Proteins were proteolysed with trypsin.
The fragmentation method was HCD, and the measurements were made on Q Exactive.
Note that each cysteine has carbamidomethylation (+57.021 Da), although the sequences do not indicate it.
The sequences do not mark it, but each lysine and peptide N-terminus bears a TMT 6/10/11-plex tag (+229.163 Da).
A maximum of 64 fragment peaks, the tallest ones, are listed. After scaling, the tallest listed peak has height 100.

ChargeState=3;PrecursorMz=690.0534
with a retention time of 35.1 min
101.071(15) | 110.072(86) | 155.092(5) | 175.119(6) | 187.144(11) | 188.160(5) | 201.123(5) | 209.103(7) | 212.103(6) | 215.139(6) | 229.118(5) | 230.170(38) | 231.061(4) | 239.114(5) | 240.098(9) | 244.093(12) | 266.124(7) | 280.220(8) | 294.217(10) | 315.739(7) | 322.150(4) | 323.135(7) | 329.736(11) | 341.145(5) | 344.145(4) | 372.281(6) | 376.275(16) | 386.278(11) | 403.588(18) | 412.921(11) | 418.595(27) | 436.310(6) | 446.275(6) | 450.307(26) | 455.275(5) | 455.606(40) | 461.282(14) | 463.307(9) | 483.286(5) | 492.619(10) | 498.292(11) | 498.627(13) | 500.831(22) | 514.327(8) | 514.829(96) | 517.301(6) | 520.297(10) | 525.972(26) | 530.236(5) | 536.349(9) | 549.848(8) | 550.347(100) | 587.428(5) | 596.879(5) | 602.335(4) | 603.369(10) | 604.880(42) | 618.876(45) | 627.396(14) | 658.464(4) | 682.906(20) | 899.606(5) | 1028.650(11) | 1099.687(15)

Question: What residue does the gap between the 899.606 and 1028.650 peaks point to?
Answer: Gap 129.044: glutamate (E), residue mass 129.043.

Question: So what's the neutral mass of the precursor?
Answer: Taking the proton mass 1.00728 off the m/z and then multiplying by 3 gives 2067.138 Da.

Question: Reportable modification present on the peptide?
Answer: None.

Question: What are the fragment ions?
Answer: 587.43 b(1), 294.22 b(1)++, 658.46 b(2), 329.74 b(2)++, 386.28 b(3)++, 899.61 b(4), 450.31 b(4)++, 1028.65 b(5), 514.83 b(5)++, 1099.69 b(6), 550.35 b(6)++, 618.88 b(7)++, 682.91 b(8)++, 229.12 y(2)-H2O, 344.15 y(3)-H2O, 187.14 int(TL-CO), 209.10 int(AH), 215.14 int(TL), 231.06 int(DD), 266.12 int(HQ), 101.07 imm. Q, 110.07 imm. H, 230.17 intact tag

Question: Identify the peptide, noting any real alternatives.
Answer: KALQEAHQQTLDDL
Confidence: firm

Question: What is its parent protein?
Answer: Myosin-2 (Myh2, G3UW82), residues 1004 to 1017; the same sequence is also encoded elsewhere (other genes: 4).

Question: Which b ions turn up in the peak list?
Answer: b1, b2, b3, b4, b5, b6, b7 and b8.

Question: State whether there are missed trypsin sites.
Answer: Missed cleavage count: 1; located after K1.